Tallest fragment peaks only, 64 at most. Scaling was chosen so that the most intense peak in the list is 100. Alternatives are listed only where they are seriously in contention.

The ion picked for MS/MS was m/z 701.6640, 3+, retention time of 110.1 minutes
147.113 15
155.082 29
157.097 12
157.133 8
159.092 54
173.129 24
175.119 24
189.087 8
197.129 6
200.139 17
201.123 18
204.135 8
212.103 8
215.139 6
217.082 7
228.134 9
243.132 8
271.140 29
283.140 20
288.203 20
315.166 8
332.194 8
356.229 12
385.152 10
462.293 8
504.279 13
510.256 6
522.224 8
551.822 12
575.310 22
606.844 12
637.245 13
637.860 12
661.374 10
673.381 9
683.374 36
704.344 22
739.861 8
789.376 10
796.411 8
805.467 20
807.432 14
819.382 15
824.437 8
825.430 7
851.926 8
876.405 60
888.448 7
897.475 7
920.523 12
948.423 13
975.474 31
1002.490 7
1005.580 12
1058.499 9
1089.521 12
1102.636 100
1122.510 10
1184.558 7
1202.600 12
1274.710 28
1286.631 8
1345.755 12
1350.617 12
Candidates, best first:
1) DTWFQLQHVDADSEVQGK (confidence 90%)
Precursor mass error: -0.2 ppm | Protein: Ras GTPase-activating protein 3 (Rasa3, Q60790) | Protein positions: 109-126 | Residues the ladder does not order: D1-T2, W3-Q7, H8-V9, D10-V15
Identified fragments: y1 (147.11), y2 (204.14), y3 (332.19), y9 (948.42), y11 (1184.56), b2 (217.08), y3-17 (315.17), y13-18^2+ (704.34), b3-18 (385.15), a2 (189.09), immonium W (159.09)
Probable co-eluting peptide: VGNIEIKDLM[+15.9949]VGDEASELR (3+), giving b2 (157.10), y1 (175.12), b3 (271.14), y2 (288.20), y4 (504.28), y7 (819.38), y8 (876.41), y9 (975.47), y10 (1122.51), y12 (1350.62)

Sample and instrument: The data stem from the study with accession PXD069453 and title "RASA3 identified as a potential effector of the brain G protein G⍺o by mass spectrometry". Organism: Mus musculus. The sample: material: whole brain lysate immunoprecipitate; treatment: anti-Gαo IP, GDP; dose: 100 µM nucleotide; extract: gel plug in-gel tryptic digest. Digestion protease: trypsin. Data were collected on Q Exactive Plus.